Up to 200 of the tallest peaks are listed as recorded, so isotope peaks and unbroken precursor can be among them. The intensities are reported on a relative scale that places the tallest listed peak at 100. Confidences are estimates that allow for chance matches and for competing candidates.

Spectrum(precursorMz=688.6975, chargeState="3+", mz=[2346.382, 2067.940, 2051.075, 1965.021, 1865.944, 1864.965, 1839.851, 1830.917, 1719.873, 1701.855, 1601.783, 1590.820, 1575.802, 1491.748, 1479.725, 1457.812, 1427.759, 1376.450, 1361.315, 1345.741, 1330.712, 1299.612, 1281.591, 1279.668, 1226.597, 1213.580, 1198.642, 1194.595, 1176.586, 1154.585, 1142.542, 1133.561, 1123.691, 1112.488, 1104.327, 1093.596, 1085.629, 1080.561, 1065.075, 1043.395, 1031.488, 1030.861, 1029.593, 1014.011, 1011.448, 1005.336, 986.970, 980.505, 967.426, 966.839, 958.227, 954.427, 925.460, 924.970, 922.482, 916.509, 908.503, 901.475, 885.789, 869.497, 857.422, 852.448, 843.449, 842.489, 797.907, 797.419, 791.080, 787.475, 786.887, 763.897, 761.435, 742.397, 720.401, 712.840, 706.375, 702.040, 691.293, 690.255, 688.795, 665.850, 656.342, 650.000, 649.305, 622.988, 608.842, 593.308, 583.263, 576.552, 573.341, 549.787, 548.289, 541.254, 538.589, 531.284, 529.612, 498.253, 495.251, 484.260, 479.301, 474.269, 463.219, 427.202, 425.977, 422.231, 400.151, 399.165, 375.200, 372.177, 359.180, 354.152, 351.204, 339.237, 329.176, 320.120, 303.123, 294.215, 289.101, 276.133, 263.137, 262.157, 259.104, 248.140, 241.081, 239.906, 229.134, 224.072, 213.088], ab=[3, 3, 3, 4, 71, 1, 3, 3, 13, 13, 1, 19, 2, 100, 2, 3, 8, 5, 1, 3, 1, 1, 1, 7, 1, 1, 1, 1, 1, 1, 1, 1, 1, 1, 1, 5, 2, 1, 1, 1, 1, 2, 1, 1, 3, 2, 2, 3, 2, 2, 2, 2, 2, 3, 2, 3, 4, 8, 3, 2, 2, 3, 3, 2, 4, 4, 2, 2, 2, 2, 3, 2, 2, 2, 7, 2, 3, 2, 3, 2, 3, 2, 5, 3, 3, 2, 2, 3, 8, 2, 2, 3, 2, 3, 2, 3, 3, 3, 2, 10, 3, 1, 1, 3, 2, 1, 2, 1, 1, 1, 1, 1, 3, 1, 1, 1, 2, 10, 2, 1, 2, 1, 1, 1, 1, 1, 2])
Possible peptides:
* VVFQVPDWLHHLLM[Oxidation]GTR (0.99)
Molecular formula: C96H146N26O23S
Error: -3.3 ppm
Bonds covered: 9 of 16
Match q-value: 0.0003
Measured neutral mass: 2063.071 Da
Peak annotations: 213.09 (int. PD), 248.14 (int. FQ-CO), 276.13 (int. FQ), 375.20 (int. VFQ), 399.17 (int. PDW), 422.23 (y7(2+)), 474.27 (b4), 573.34 (b5), 593.31 (y5), 649.31 (int. PDWLH), 843.45 (y7), 916.51 (y8-CH4SO), 924.97 (y15-NH3(2+)), 980.51 (y8), 1029.59 (y9-CH4SO), 1093.60 (y9), 1279.67 (y10), 1427.76 (y12-CH4SO), 1491.75 (y12), 1590.82 (y13), 1701.86 (y14-NH3), 1865.94 (y15), 1965.02 (y16)

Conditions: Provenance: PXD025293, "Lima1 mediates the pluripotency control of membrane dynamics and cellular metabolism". Derived from Mus musculus. Sample conditions: treatment: proximity-dependent biotinylation of Lima1 interactors; extract: anti-biotin antibody enrichment of biotinylated peptides. Proteolysis was carried out with trypsin. Instrument | timsTOF Pro. The peak lists were processed by MaxQuant, which moves fragments of known charge to their 1+ m/z.